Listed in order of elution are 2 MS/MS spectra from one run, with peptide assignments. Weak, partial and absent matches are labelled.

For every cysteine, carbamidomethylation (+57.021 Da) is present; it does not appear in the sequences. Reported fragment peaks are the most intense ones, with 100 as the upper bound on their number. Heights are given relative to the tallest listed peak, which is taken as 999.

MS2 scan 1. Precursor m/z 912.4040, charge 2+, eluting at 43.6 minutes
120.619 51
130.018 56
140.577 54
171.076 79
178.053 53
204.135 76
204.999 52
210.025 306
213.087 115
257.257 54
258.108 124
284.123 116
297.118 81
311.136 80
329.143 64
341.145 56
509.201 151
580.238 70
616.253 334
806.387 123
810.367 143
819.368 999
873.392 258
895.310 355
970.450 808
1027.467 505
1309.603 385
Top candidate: GEP[+15.9949]GSAGPQGPP[+15.9949]GPSGEEGK, probability 0.35
What each peak is:
int. P[+15.9949]G: 171.076
y2: 204.135
int. P[+15.9949]GS: 258.108
int. P[+15.9949]GSA: 329.143
y18-H2O(2+): 810.367
y18(2+): 819.368
y9: 873.392
y10: 970.450
y11: 1027.467
y14: 1309.603

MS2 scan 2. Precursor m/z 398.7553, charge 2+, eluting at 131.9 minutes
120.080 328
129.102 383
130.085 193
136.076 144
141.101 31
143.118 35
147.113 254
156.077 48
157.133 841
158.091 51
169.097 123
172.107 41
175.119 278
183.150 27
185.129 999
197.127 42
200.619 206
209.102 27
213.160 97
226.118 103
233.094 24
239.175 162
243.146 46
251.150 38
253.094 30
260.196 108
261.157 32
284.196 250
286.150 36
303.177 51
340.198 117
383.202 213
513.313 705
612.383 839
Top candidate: KNPVPLK selected as M+1, probability 0.50
What each peak is:
y1-H2O: 129.102
y1-NH3: 130.085
y1: 147.113
b2-NH3: 226.118
b2: 243.146
y2: 260.196
b3: 340.198

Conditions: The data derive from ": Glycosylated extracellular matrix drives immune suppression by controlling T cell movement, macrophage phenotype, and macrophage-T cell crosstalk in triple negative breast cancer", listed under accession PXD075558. Derived from Homo sapiens. Proteolytic enzyme: trypsin. Mass spectrometer used: Q Exactive.